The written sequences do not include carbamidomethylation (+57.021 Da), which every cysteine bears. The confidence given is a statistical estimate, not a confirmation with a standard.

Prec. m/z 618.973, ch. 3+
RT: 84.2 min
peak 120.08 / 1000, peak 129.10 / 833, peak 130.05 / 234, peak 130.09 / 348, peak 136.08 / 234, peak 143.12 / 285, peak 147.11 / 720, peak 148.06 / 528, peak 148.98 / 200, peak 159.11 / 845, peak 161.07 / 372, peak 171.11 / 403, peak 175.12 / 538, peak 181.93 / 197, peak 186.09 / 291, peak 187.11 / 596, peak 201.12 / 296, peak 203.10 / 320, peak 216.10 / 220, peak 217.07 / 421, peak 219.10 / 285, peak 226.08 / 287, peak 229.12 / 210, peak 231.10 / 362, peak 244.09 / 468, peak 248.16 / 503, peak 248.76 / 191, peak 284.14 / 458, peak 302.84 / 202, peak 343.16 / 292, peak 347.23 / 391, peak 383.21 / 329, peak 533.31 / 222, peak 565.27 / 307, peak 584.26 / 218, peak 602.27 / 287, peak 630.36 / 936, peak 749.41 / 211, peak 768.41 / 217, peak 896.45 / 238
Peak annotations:
  147.11 y1
  248.16 y2
  347.23 y3
  533.31 y4
  630.36 y5
  896.45 y7
  171.11 b2
  129.10 y1-H2O
  130.09 y1-NH3
  749.41 y6-H2O
  284.14 b3-H2O
  143.12 a2
  383.21 internal PWV
Proposed sequence: LGMNETEAIEHPWVTK
Probability: 90%
Monoisotopic mass: 1853.8982 Da | Bonds covered: 7 of 15 | From protein: Protein translocase subunit SecA (secA, B4F102) | Taxon: Proteus mirabilis | Measured neutral mass: 1853.897 Da

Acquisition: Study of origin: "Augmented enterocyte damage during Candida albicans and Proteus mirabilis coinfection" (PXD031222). The study covers Candida albicans and Proteus mirabilis HI4320. The sample: strain: HI4320; medium: KBM cell culture medium; treatment: none (unconditioned medium); time: 5 h. Digest: trypsin. MS instrument: Q Exactive HF.